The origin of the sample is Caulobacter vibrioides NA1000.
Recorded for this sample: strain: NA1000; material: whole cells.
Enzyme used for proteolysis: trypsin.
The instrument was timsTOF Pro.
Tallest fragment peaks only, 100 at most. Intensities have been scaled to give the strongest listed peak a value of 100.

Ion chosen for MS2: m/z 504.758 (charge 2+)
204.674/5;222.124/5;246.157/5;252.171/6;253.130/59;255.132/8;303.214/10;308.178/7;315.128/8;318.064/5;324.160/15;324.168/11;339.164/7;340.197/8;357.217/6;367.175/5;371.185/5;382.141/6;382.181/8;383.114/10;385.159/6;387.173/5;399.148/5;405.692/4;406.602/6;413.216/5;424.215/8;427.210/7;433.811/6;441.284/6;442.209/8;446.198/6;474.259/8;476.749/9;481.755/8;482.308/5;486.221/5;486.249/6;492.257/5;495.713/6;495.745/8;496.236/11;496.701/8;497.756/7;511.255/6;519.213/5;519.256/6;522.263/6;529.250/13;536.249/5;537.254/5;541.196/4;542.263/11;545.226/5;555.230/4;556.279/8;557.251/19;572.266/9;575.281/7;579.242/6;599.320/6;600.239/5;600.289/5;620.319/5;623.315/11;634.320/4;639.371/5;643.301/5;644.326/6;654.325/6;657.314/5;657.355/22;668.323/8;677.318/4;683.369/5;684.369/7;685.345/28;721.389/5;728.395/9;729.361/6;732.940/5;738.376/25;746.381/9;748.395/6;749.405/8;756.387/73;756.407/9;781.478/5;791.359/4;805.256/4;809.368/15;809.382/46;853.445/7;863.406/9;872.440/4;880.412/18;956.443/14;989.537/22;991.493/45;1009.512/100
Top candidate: KAGEEGLAPH
Match probability: 99%
Mods: none
Elemental formula: C43H69N13O15
Explained intensity: 33%
Cleavages seen: 7 of 9
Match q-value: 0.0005
Cleavage: one end was not made by the enzyme
Residues the ladder does not order: G3-E4, E5-G6
Annotation:
253.13: y2+
324.17: y3+
495.75: prec-H2O++
496.24: prec-NH3++
572.27: b6+
623.32: y6+
657.36: a7+
668.32: b7-NH3+
685.35: b7+
728.40: a8+
738.38: b8-H2O+
756.39: b8+
791.36: y8-H2O+
809.38: y8+
853.45: b9+
880.41: y9+